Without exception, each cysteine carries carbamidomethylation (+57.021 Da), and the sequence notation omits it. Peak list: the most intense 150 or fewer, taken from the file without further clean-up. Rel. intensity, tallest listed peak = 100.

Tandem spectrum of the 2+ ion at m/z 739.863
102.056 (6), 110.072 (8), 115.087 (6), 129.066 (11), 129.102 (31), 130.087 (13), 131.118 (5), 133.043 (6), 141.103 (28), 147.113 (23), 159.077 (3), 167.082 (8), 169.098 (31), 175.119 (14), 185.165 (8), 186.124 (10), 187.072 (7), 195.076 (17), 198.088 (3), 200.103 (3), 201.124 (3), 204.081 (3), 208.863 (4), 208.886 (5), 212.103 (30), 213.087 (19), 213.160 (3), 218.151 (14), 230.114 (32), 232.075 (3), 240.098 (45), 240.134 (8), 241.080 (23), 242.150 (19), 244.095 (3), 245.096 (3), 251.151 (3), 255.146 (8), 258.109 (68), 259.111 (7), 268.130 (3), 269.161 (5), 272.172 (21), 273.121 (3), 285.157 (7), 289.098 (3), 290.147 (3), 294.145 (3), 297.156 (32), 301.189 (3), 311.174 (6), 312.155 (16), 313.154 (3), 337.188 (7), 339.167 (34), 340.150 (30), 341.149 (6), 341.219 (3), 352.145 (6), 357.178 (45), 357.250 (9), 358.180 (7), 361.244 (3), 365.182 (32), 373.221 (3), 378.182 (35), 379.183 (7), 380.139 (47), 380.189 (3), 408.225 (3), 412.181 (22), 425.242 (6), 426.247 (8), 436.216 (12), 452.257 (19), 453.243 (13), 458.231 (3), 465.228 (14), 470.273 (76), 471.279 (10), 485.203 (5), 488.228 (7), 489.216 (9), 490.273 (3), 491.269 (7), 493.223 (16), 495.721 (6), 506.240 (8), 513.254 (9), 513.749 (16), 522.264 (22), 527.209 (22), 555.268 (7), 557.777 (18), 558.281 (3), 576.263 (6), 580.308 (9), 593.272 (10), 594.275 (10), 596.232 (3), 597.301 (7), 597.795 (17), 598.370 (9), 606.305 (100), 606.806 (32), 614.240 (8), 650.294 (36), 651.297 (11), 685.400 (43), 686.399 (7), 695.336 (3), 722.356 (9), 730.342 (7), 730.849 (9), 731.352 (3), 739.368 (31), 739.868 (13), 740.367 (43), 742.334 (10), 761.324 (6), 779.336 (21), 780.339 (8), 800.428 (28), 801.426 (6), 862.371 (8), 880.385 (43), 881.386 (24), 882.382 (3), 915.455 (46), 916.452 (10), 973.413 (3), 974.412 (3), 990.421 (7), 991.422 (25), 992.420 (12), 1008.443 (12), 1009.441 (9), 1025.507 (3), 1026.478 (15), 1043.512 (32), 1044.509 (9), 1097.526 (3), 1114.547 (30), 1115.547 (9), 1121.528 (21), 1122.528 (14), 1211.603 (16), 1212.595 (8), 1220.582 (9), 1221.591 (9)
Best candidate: (-17.03)-QGVPAQDDSKPTPR
ID confidence: confident
Bonds covered: 11 of 13; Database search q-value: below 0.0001; Source protein: L-aminoadipate-semialdehyde dehydrogenase-phosphopantetheinyl transferase (AASDHPPT, A0ABI7XSC1); Observed mass: 1477.711 Da
Assigned peaks:
* 606.305 = y(11)++
* 470.273 = y(4)+
* 915.455 = y(8)+
* 685.400 = y(6)+
* 606.806 = y(11)++ 13C
* 1043.512 = y(9)+
* 297.156 = internal PAQ
* 365.182 = b(4)+
* 1114.547 = y(10)+
* 800.428 = y(7)+
* 412.181 = internal PAQD
* 522.264 = y(9)++
* 527.209 = internal PAQDD
* 272.172 = y(2)+
* 557.777 = y(10)++
* 597.795 = y(11)-NH3++
* 1211.603 = y(11)+
* 513.749 = y(9)-NH3++
* 1026.478 = y(9)-NH3+
* 175.119 = y(1)+
* 453.243 = y(4)-NH3+
* 739.868 = parent++
* 436.216 = b(5)+
* 916.452 = y(8)+ 13C
* 471.279 = y(4)+ 13C
* 598.370 = y(5)+
* 1044.509 = y(9)+ 13C
* 1115.547 = y(10)+ 13C
* 513.254 = y(9)-H2O++
* 255.146 = y(2)-NH3+
* 614.240 = internal PAQDDS
* 240.134 = a(3)+
* 337.188 = a(4)+
* 597.301 = y(11)-H2O++
* 686.399 = y(6)+ 13C
* 801.426 = y(7)+ 13C
* 408.225 = a(5)+
* 458.231 = y(8)++
* 373.221 = y(3)+
* 1097.526 = y(10)-NH3+
* 558.281 = y(10)++ 13C
* 268.130 = b(3)+
* 1025.507 = y(9)-H2O+
Looks chimeric with: QEVLQTEGSQCAK/2 at m/z 739.35, with y(1)+ 147.113, y(2)+ 218.151, b(2)+ 258.109, b(3)+ 357.178, y(3)+ 378.182, y(4)+ 506.240, y(5)+ 593.272, y(6)+ 650.294, y(7)+ 779.336, y(8)+ 880.385, y(9)+ 1008.443, y(10)+ 1121.528

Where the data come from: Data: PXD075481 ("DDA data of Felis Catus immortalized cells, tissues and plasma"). The sample was prepared from Felis catus. Tissue homogenized in 8 M urea, reduced (TCEP), alkylated (iodoacetamide), trypsin digested, C18 cleaned; nanoLC DDA on Q Exactive HF, mostly 4 h gradients, three replicate runs per tissue. The proteins were cleaved with trypsin. Instrument: Q Exactive HF (fragmentation by HCD).